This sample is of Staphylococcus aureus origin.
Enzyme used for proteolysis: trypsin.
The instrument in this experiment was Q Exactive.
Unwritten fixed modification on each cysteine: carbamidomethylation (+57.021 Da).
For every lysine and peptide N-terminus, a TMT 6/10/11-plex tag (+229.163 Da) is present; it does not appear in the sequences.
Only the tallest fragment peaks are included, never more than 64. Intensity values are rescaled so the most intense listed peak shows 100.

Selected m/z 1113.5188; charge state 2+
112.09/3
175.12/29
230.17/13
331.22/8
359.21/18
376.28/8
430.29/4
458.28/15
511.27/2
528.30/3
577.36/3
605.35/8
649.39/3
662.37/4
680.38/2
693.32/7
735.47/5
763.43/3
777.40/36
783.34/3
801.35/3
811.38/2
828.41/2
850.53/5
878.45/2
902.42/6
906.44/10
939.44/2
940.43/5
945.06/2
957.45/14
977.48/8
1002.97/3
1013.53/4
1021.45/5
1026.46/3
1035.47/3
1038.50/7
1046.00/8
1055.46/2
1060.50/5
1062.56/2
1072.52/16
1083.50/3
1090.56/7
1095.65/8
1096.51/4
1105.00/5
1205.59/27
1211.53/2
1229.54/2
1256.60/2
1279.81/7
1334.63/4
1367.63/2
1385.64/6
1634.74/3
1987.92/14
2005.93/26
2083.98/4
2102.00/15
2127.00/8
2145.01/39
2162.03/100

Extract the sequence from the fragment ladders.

Neutral mass 2225.023 Da (precursor m/z 1113.5188, 2+).

y ions, from the C-terminus, starting at water plus a proton (19.018):
y1 175.12: +156.10 = R
y2 331.22: +156.10 = R
y(n) 1021.45: +690.23 = residues left unassigned
What remains between the final y ion and the whole peptide (MH+)? 1204.58 = residues left unassigned

b ladder from the N-terminus, baseline proton = 1.007:
b1 359.21: +358.20 = E with the terminal +229.16
b2 458.28: +99.07 = V
b3 605.35: +147.07 = F
b4 662.37: +57.02 = G
b5 777.40: +115.03 = D
b6 906.44: +129.04 = E
b7 977.48: +71.04 = A
b8 1090.56: +113.08 = L/I
b9 1205.59: +115.03 = D
b10 1334.63: +129.04 = E
b(n) 1634.74: +300.11 = possibly H + Y, or N + W (order not shown)

From b 1634.74, y 331.22 and the neutral mass: 261.08 = possibly C(+57.02) + T, or M(+15.99) + N (order not shown)

Sequence with mass gaps: EVFGDEALDE[300.11 Da][261.08 Da]RR. I and L are not distinguished.

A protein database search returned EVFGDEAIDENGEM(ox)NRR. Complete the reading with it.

300.11 Da is NGE, whose residues add up to 300.107.
261.08 Da is M(ox)N, whose residues add up to 261.078.
Peptide mass: 2225.022 Da (calculated).

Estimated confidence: very strong, 99%
Peaks accounted for: b5+ (777.40), y1+ (175.12), b9+ (1205.59), b1+ (359.21), b2+ (458.28), y8-CH4SO+ (957.45), b16-CH4SO+ (1987.92), intact tag (230.17), b6+ (906.44), b7+ (977.48), b3+ (605.35), y2+ (331.22), b8+ (1090.56), y12-CH4SO+ (1385.64), prec-NH3++ (1105.00), y8+ (1021.45), a2+ (430.29), b4+ (662.37), b10+ (1334.63), a3+ (577.36), imm(R-NH3) (112.09), b13+ (1634.74), y4-CH4SO+ (528.30), b16++ (1026.46), y7-CH4SO+ (828.41), y11-CH4SO+ (1256.60), a6+ (878.45), a8+ (1062.56)